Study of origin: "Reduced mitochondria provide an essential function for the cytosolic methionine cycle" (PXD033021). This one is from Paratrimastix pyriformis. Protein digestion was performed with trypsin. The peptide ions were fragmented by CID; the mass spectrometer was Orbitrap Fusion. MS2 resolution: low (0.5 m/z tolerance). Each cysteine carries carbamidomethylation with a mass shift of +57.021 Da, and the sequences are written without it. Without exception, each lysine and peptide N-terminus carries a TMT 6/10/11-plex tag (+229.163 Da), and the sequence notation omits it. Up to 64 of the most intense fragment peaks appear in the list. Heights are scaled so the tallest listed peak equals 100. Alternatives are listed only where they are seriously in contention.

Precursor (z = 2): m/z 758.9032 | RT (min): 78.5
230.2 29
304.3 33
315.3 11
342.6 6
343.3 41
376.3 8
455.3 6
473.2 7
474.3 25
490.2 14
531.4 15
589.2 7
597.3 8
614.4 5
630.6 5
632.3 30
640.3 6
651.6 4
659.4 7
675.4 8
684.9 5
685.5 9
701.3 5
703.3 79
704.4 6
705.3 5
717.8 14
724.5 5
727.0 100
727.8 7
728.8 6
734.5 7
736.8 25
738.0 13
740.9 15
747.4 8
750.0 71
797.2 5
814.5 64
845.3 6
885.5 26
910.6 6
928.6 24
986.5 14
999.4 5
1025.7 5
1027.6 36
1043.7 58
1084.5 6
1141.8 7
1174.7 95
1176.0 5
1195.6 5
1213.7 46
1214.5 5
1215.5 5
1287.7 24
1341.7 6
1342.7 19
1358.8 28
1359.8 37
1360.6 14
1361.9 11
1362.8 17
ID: LMGTAPQVGEER (99%)
Modifications: only the fixed ones; Explained intensity: 62%; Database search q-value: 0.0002; Organism: Paratrimastix pyriformis; Order taken from the database: P6-Q7
Fragment assignments:
230.2 29 ?
304.3 33 y2
315.3 11 a1
342.6 6 ?
343.3 41 b1
376.3 8 ?
455.3 6 ?
473.2 7 y4-17
474.3 25 b2
490.2 14 y4
531.4 15 b3
589.2 7 y5
597.3 8 ?
614.4 5 b4-18
630.6 5 ?
632.3 30 b4
640.3 6 ?
651.6 4 ?
659.4 7 ?
675.4 8 a5
684.9 5 ?
685.5 9 b5-18
701.3 5 ?
703.3 79 b5
704.4 6 b5+i
705.3 5 ?
717.8 14 ?
724.5 5 ?
727.0 100 ?
727.8 7 ?
728.8 6 ?
734.5 7 ?
736.8 25 ?
738.0 13 ?
740.9 15 ?
747.4 8 ?
750.0 71 parent-18(2+)
797.2 5 ?
814.5 64 y7
845.3 6 ?
885.5 26 y8
910.6 6 b7-18
928.6 24 b7
986.5 14 y9
999.4 5 ?
1025.7 5 y10-18
1027.6 36 b8
1043.7 58 y10
1084.5 6 b9
1141.8 7 ?
1174.7 95 y11
1176.0 5 ?
1195.6 5 b10-18
1213.7 46 b10
1214.5 5 ?
1215.5 5 ?
1287.7 24 ?
1341.7 6 ?
1342.7 19 b11
1358.8 28 ?
1359.8 37 ?
1360.6 14 ?
1361.9 11 ?
1362.8 17 ?